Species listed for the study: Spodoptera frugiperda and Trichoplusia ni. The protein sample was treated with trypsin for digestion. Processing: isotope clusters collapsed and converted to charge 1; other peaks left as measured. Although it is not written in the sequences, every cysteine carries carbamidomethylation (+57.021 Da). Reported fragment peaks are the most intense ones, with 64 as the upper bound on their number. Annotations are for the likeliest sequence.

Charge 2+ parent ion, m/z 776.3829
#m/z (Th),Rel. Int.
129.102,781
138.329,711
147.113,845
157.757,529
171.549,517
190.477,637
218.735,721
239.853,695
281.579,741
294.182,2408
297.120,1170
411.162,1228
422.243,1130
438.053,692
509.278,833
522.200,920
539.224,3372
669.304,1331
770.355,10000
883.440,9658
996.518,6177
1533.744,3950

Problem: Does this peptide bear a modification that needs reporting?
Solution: None to report.

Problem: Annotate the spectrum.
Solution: 147.113 y1 +K | 294.182 y2 +F | 422.243 y4 +GA | 509.278 y5 +S | 669.304 y6 +C | 770.355 y7 +T | 883.440 y8 +I | 996.518 y9 +L | 129.102 y1-18 | 297.120 b3-17 | 411.162 b4-17 | 539.224 b5-17

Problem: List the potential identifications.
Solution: QGQNQLITCSGAFK
Confidence: 99%

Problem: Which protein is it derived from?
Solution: DNA damage-binding protein 1 (SFRICE_013904, A0A2H1WKD0, Spodoptera frugiperda), residues 888 to 901 (other genes whose proteins hold it: 2).

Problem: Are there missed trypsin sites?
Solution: Zero missed sites.

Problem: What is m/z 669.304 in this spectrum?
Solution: Peak at m/z 669.304, assigned y6: the last 6 residues (CSGAFK), charge 1+.